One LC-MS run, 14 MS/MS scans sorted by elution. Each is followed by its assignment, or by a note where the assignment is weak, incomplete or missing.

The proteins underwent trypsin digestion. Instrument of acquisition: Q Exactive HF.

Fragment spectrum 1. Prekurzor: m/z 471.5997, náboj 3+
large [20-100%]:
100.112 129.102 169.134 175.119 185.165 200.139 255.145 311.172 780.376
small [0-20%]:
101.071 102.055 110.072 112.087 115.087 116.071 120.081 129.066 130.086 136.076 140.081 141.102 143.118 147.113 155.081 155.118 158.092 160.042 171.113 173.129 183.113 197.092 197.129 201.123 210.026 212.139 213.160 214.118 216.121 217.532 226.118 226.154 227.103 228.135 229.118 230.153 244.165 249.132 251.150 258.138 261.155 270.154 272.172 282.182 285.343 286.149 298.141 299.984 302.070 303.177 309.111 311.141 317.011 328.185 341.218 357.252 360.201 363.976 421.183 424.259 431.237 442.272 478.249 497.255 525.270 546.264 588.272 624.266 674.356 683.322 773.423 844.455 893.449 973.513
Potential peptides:
* NIIVEAVKDQQR: confident, 99%
Neutral mass: 1411.777 Da
Specificity: one end was not made by the enzyme
Order not shown by the fragments: N1-I2
Identified fragments: 200.139 -> a2, 175.119 -> y1, 674.356 -> y5, 228.135 -> b2, 431.237 -> y3, 158.092 -> y1-NH3, 546.264 -> y4, 101.071 -> Q immonium, 286.149 -> y2-NH3, 341.218 -> b3, 844.455 -> y7, 973.513 -> y8, 773.423 -> y6, 112.087 -> R-NH3 immonium, 102.055 -> E immonium, 478.249 -> y8-H2O++, 216.121 -> y3++, 303.177 -> y2

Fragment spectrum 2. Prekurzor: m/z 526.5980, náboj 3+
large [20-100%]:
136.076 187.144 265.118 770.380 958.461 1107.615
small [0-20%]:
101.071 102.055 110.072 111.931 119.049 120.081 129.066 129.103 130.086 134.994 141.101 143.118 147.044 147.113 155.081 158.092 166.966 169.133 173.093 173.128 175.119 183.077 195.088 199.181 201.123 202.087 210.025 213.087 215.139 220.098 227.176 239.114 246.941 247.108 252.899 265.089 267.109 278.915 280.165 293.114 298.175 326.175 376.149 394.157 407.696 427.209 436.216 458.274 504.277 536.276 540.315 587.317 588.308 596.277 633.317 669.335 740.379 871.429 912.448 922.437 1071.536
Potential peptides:
* YETLISTHES[+27.9949]TIR: tentative, 50%
* YETLISTHEST[+27.9949]IR: doubtful, 35%
These differ only in where the modification sits.
Neutral mass: 1576.772 Da
Identified fragments for the first candidate: 136.076 -> Y immonium, 958.461 -> y8, 770.380 -> y6, 187.144 -> internal TL-CO, 265.118 -> a2, 633.317 -> y5, 110.072 -> H immonium, 175.119 -> y1, 871.429 -> y7, 215.139 -> internal TL, 293.114 -> b2, 504.277 -> y4, 1071.536 -> y9, 536.276 -> y9++, 199.181 -> internal LI-CO, 173.128 -> internal IS-CO, 102.055 -> E immonium, 436.216 -> y7++, 267.109 -> internal HE, 201.123 -> internal IS, 158.092 -> y1-NH3, 239.114 -> internal TH, 376.149 -> b3-H2O, 427.209 -> y7-H2O++, 227.176 -> internal LI, 394.157 -> b3

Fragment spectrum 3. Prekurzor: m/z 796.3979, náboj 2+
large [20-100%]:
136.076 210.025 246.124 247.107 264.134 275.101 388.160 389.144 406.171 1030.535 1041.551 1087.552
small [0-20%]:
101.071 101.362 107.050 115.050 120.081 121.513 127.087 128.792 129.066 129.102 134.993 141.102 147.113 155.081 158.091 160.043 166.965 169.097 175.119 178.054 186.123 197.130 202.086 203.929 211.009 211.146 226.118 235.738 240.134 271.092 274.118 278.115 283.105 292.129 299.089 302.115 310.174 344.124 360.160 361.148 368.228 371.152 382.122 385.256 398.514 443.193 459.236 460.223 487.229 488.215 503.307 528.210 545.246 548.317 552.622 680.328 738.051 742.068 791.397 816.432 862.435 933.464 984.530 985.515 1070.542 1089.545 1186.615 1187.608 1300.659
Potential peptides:
* QYNVGPAAS[+27.9949]QYPLR: fairly confident, 90%
Neutral mass: 1590.781 Da
Order not shown by the fragments: Q1-Y2, S9-Q10, P12-L13
Identified fragments: 1087.552 -> y10, 389.144 -> b3-NH3, 1030.535 -> y9, 388.160 -> b3-H2O, 264.134 -> a2, 275.101 -> b2-NH3, 136.076 -> Y immonium, 406.171 -> b3, 175.119 -> y1, 292.129 -> b2, 274.118 -> b2-H2O, 862.435 -> y7, 385.256 -> y3, 791.397 -> y6, 368.228 -> y3-NH3, 487.229 -> b4-H2O, 1300.659 -> y12, 240.134 -> internal PAA, 101.071 -> a1, 278.115 -> internal YN, 488.215 -> b4-NH3, 1186.615 -> y11, 933.464 -> y8, 1070.542 -> y10-NH3, 169.097 -> internal PA, 548.317 -> y4, 141.102 -> internal PA-CO, 155.081 -> internal GP, 226.118 -> internal GPA, 127.087 -> internal GP-CO, 158.091 -> y1-NH3

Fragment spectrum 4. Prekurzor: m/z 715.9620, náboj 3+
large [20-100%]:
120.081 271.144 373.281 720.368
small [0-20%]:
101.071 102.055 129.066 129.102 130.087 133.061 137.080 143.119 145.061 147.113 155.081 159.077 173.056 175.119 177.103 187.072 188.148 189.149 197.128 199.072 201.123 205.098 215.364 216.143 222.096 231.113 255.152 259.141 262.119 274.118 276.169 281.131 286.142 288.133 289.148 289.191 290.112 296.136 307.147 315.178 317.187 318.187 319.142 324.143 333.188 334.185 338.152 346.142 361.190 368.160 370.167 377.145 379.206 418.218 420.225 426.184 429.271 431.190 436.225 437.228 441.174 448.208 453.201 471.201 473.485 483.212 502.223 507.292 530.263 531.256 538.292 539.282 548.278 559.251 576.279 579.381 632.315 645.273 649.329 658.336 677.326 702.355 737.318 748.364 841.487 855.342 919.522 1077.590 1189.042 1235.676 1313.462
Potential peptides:
* DGFGAS[+27.9949]GSCEVDAVCATQSGTR: doubtful, 15%
* DGFGASGS[+27.9949]CEVDAVCATQSGTR: doubtful, 15%
* none of these: leaning, 70%
These differ only in where the modification sits.
Neutral mass: 2144.864 Da
Identified fragments for the first candidate: 120.081 -> F immonium, 720.368 -> y7, 649.329 -> y6, 205.098 -> internal GF, 548.278 -> y5, 177.103 -> internal GF-CO, 420.225 -> y4, 175.119 -> y1, 333.188 -> y3, 702.355 -> y7-H2O, 159.077 -> internal GT, 315.178 -> y3-H2O, 187.072 -> internal AS[+27.9949], 145.061 -> a2, 101.071 -> Q immonium, 173.056 -> b2, 531.256 -> y5-NH3, 262.119 -> internal GFG, 377.145 -> b4, 129.066 -> internal GA, 259.141 -> y2-NH3, 530.263 -> y5-H2O, 102.055 -> E immonium, 276.169 -> y2, 286.142 -> internal VDA

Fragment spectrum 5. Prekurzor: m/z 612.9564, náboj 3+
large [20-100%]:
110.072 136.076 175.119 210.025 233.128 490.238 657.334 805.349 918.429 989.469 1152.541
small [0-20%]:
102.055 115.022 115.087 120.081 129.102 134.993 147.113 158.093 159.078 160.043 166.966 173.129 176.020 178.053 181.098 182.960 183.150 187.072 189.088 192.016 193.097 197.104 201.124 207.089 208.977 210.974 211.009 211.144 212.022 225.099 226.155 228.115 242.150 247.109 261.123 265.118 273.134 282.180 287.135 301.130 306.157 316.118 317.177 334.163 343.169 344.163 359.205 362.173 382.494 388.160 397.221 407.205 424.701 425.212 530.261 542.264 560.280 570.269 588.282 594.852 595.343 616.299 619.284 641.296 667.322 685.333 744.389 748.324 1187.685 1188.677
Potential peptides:
* PYTVSHYAIGEEWER: confident, 99%
Neutral mass: 1835.847 Da
Specificity: one end was not made by the enzyme
Order not shown by the fragments: P1-Y2, V4-H6, W13-E14
Identified fragments: 989.469 -> y8, 136.076 -> Y immonium, 805.349 -> y6, 233.128 -> a2, 110.072 -> H immonium, 1152.541 -> y9, 918.429 -> y7, 175.119 -> y1, 657.334 -> a6, 490.238 -> y3, 619.284 -> y4, 225.099 -> internal SH, 685.333 -> b6, 667.322 -> b6-H2O, 261.123 -> b2, 173.129 -> internal TV-CO, 343.169 -> b6++, 424.701 -> b7++, 388.160 -> internal SHY, 201.124 -> internal TV, 530.261 -> b5-H2O, 102.055 -> E immonium, 301.130 -> internal HY, 334.163 -> b6-H2O++, 748.324 -> y5, 344.163 -> b3-H2O, 362.173 -> b3, 425.212 -> internal TVSH, 207.089 -> internal SH-H2O, 247.109 -> internal YT-H2O, 265.118 -> internal YT, 158.093 -> y1-NH3, 159.078 -> internal GE-CO, 197.104 -> internal SH-CO, 242.150 -> internal AIG, 273.134 -> internal HY-CO, 287.135 -> y2-NH3, 187.072 -> internal GE

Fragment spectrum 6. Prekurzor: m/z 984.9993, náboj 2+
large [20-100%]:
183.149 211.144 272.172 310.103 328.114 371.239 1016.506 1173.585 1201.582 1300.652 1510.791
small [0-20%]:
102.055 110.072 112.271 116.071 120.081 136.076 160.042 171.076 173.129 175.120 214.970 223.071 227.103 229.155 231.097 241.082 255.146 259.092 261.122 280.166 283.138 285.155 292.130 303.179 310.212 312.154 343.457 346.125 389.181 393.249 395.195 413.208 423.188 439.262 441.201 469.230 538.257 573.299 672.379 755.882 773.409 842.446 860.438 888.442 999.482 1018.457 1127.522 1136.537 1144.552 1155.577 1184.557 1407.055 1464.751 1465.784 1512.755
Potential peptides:
* EESLPLVGQQS[+27.9949]TVSDVPR: fairly confident, 85%
* none of these: doubtful, 15%
Neutral mass: 1967.984 Da
Order not shown by the fragments: P5-L6, S14-D15
Identified fragments: 1201.582 -> y11, 371.239 -> y3, 211.144 -> internal LP, 328.114 -> b3-H2O, 183.149 -> internal LP-CO, 1300.652 -> y12, 272.172 -> y2, 1016.506 -> y9, 1510.791 -> y14, 175.120 -> y1, 573.299 -> y5, 888.442 -> y8, 241.082 -> b2-H2O, 310.212 -> internal PLV, 259.092 -> b2, 346.125 -> b3, 441.201 -> b4-H2O, 1184.557 -> y11-NH3, 1144.552 -> y10, 773.409 -> y7, 1127.522 -> y10-NH3, 255.146 -> y2-NH3, 999.482 -> y9-NH3, 538.257 -> b5-H2O, 672.379 -> y6, 102.055 -> a1, 231.097 -> a2, 312.154 -> internal DVP, 285.155 -> internal VGQ

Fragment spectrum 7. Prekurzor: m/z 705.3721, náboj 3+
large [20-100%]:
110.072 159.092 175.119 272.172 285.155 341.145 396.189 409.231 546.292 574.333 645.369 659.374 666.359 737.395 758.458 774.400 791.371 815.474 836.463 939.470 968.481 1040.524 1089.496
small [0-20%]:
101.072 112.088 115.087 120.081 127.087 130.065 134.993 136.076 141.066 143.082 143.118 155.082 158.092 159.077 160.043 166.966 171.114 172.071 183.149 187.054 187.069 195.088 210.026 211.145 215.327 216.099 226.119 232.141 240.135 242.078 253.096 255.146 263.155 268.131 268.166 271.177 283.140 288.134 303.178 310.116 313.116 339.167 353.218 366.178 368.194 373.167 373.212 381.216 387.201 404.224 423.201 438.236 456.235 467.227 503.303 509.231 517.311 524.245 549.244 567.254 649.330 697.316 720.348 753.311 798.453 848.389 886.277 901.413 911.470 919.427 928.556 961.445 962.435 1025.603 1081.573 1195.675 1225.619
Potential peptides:
* GAPGP[+15.9949]QGPP[+15.9949]GAP[+15.9949]GPLGIAGLTGAR: tentative, 50%
* GAP[+15.9949]GPQGPP[+15.9949]GAP[+15.9949]GPLGIAGLTGAR: doubtful, 20%
* none of these: doubtful, 30%
These differ only in where the modification sits.
Neutral mass: 2113.094 Da
Identified fragments for the first candidate: 645.369 -> y7, 815.474 -> y9, 574.333 -> y6, 175.119 -> y1, 396.189 -> b5, 791.371 -> b9, 758.458 -> y8, 1089.496 -> b13, 919.427 -> b11, 158.092 -> y1-NH3, 438.236 -> internal P[+15.9949]GPLG, 404.224 -> y4, 268.131 -> internal PGP[+15.9949], 524.245 -> b6, 226.119 -> b3, 928.556 -> y10, 255.146 -> a4, 303.178 -> y3, 381.216 -> internal P[+15.9949]GPL, 268.166 -> internal GPL, 1025.603 -> y11, 901.413 -> b11-H2O, 368.194 -> a5, 339.167 -> internal APGP[+15.9949], 112.088 -> R-NH3 immonium, 101.072 -> a2, 283.140 -> b4, 1195.675 -> y13, 848.389 -> b10, 387.201 -> y4-NH3, 798.453 -> y9-NH3, 517.311 -> y5

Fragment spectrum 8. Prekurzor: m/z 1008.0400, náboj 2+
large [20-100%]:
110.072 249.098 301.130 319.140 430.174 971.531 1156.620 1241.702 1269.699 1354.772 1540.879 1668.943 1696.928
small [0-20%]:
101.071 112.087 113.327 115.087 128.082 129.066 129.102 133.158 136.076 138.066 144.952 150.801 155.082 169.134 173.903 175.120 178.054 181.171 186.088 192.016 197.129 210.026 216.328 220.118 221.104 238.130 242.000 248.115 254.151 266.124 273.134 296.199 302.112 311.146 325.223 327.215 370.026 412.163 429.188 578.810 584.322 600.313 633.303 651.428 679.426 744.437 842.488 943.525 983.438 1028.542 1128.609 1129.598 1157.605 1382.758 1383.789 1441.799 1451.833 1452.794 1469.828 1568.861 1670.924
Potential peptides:
* GLRPGVVYEGQLISVQHY: confident, 99%
Neutral mass: 2014.065 Da
Specificity: one end was not made by the enzyme
Order not shown by the fragments: G1-R3, P4-V7, H17-Y18
Identified fragments: 110.072 -> H immonium, 1540.879 -> a15, 319.140 -> y2, 1668.943 -> a16, 971.531 -> b9, 1269.699 -> b12, 1696.928 -> b16, 1156.620 -> b11, 430.174 -> y3-NH3, 301.130 -> y2-H2O, 1241.702 -> a12, 327.215 -> b3, 136.076 -> Y immonium, 429.188 -> y3-H2O, 254.151 -> internal PGV, 101.071 -> Q immonium, 1469.828 -> b14, 679.426 -> b7, 578.810 -> b11++, 1128.609 -> a11, 633.303 -> y5, 1452.794 -> b14-NH3, 1568.861 -> b15, 266.124 -> internal QH, 1382.758 -> b13, 1028.542 -> b10, 651.428 -> a7, 186.088 -> internal GQ, 842.488 -> b8, 112.087 -> R-NH3 immonium, 155.082 -> internal PG, 238.130 -> internal QH-CO

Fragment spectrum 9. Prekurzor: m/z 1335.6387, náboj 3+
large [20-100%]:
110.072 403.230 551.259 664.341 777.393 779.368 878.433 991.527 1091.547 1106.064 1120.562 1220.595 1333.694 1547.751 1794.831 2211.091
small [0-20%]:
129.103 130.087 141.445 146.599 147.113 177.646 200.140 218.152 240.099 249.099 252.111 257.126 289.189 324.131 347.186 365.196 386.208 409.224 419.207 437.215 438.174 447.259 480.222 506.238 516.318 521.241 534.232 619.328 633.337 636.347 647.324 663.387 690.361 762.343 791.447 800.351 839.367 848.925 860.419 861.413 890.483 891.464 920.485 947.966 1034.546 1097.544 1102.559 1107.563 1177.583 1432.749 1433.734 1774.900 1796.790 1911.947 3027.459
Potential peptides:
* YVAQANSWSLEELCLEVNVTTSQGATLDACSFGVTGLK: tentative, 40%
* none of these: tentative, 60%
Neutral mass: 4003.894 Da
Identified fragments: 878.433 -> y18++, 1120.562 -> b10, 1097.544 -> y11, 647.324 -> b6, 147.113 -> y1, 129.103 -> y1-H2O, 619.328 -> a6, 130.087 -> y1-NH3, 1102.559 -> b10-H2O, 791.447 -> y8-NH3

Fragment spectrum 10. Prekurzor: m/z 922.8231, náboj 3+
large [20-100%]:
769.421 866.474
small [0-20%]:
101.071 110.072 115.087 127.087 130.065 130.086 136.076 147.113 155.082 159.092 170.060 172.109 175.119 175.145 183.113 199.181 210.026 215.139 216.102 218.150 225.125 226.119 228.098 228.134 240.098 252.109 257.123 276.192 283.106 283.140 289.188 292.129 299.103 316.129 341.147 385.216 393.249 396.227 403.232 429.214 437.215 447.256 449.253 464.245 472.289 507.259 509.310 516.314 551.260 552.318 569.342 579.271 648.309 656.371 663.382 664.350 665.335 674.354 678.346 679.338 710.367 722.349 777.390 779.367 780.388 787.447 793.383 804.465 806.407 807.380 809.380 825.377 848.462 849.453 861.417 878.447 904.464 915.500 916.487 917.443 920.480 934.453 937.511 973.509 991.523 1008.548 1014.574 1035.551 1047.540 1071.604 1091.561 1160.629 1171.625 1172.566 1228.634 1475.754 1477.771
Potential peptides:
* ELGPQPLTHPLQQVGYAAPP[+15.9949]SPPLSR: tentative, 40%
* none of these: tentative, 60%
Neutral mass: 2765.447 Da
Identified fragments: 866.474 -> y8, 769.421 -> y7, 937.511 -> y9, 569.342 -> y5, 226.119 -> internal PQ, 1008.548 -> y10, 1047.540 -> b20-NH3++, 1228.634 -> y12, 849.453 -> y8-NH3, 283.140 -> internal GPQ, 101.071 -> Q immonium, 396.227 -> internal LGPQ, 656.371 -> y6, 136.076 -> Y immonium, 110.072 -> H immonium, 215.139 -> a2, 449.253 -> internal PLTH, 552.318 -> y5-NH3, 507.259 -> b5-H2O, 257.123 -> internal QQ, 155.082 -> internal GP, 225.125 -> b2-H2O, 920.480 -> y9-NH3, 973.509 -> b9, 991.523 -> y10-NH3, 848.462 -> y8-H2O, 292.129 -> internal GYA, 385.216 -> y7++, 175.119 -> y1, 228.134 -> y4-NH3++, 664.350 -> y13++, 127.087 -> internal GP-CO, 472.289 -> y4

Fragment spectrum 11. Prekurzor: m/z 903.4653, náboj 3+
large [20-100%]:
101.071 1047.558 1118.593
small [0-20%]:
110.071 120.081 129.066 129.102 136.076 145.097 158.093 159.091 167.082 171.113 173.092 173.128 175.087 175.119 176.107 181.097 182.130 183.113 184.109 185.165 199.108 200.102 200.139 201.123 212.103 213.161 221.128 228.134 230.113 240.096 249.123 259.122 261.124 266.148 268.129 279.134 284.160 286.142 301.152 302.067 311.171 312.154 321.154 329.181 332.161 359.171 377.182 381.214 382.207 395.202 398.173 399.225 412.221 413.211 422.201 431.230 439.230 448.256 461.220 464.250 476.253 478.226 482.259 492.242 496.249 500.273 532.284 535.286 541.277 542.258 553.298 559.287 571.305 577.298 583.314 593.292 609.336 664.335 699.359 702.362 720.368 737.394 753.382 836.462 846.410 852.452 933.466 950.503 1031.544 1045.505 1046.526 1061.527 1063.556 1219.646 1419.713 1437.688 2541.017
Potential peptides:
* [+28.0313]-FTQVTPTSLTAQWTAPNVQLTGYR: tentative, 40%
* none of these: tentative, 60%
Neutral mass: 2707.374 Da
Identified fragments: 1047.558 -> y9, 1118.593 -> y10, 101.071 -> Q immonium, 120.081 -> F immonium, 1219.646 -> y11, 737.394 -> y6, 212.103 -> internal PN, 159.091 -> W immonium, 359.171 -> internal WTA, 609.336 -> y5, 836.462 -> y7, 496.249 -> y4, 311.171 -> internal PNV, 230.113 -> internal TQ, 395.202 -> y3, 175.119 -> y1, 136.076 -> Y immonium, 329.181 -> internal TQV, 950.503 -> y8, 176.107 -> b1, 268.129 -> internal PTS-H2O, 199.108 -> internal TP, 228.134 -> internal QV, 183.113 -> internal VT-H2O, 181.097 -> internal TP-H2O, 200.139 -> internal QV-CO, 173.092 -> internal TA, 439.230 -> internal PNVQ, 171.113 -> internal TP-CO, 500.273 -> internal PTSLT, 571.305 -> internal PTSLTA, 173.128 -> internal VT-CO, 201.123 -> internal VT, 301.152 -> internal TAQ, 145.097 -> internal TA-CO, 720.368 -> y6-NH3, 399.225 -> internal VTPT, 158.093 -> y1-NH3, 184.109 -> internal PN-CO, 286.142 -> internal PTS, 200.102 -> internal AQ, 321.154 -> y2-NH3, 382.207 -> internal APNV

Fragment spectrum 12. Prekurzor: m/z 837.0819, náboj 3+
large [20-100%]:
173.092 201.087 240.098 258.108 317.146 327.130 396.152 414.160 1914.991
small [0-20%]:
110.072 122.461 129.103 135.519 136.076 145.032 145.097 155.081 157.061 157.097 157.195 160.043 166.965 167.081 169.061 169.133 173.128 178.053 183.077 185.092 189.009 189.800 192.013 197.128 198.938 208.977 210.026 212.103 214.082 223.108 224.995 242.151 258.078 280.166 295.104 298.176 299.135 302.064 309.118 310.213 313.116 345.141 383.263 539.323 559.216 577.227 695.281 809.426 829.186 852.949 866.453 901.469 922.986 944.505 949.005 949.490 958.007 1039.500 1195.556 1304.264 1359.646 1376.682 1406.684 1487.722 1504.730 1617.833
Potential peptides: unknown
Neutral mass: 2508.224 Da

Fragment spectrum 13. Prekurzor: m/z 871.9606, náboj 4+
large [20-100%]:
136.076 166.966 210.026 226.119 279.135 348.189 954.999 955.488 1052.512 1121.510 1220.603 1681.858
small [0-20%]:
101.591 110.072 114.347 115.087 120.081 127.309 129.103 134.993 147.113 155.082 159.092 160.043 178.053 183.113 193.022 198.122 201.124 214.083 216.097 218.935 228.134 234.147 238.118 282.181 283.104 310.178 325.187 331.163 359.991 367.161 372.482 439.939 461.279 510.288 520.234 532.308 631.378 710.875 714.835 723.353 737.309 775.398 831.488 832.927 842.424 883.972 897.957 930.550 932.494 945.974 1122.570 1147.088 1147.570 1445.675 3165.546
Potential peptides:
* EDRVPPSRN[+0.9840]SITLTNLNPGTEYVVSIVALNSK: tentative, 50%
* EDRVPPSRNSITLTN[+0.9840]LNPGTEYVVSIVALNSK: doubtful, 30%
* none of these: doubtful, 20%
These differ only in where the modification sits.
Neutral mass: 3483.813 Da
Identified fragments for the first candidate: 954.999 -> b17++, 136.076 -> Y immonium, 1052.512 -> b9, 1681.858 -> b15, 348.189 -> y3, 831.488 -> y8, 1147.088 -> b21++, 930.550 -> y9, 945.974 -> b17-H2O++, 832.927 -> b15-NH3++, 325.187 -> internal LNP, 234.147 -> y2, 775.398 -> b14-H2O++, 532.308 -> y5, 897.957 -> b16++, 631.378 -> y6, 331.163 -> y3-NH3, 129.103 -> y1-H2O, 147.113 -> y1, 461.279 -> y4

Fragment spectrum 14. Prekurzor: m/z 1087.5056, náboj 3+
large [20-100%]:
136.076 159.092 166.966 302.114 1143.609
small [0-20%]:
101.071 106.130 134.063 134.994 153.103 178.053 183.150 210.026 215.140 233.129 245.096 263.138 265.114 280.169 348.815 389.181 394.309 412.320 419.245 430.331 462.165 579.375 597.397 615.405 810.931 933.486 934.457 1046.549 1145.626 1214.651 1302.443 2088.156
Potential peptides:
* NDYSYWLSTPEPMPM[+15.9949]SMAPITGENIRPF: doubtful, 15%
* NDYSYWLSTPEPM[+15.9949]PMSMAPITGENIRPF: doubtful, 15%
* NDYSYWLSTPEPMPMSM[+15.9949]APITGENIRPF: doubtful, 10%
* NDYSYWLSTPEPMP[+15.9949]MSMAPITGENIRPF: doubtful, 5%
* none of these: tentative, 55%
These differ only in where the modification sits.
Neutral mass: 3259.495 Da
Identified fragments for the first candidate: 1143.609 -> y10, 136.076 -> Y immonium, 159.092 -> W immonium, 933.486 -> y8, 245.096 -> internal PM[+15.9949], 1214.651 -> y11, 1046.549 -> y9, 462.165 -> b4-H2O, 419.245 -> y3, 215.140 -> internal IT, 263.138 -> y2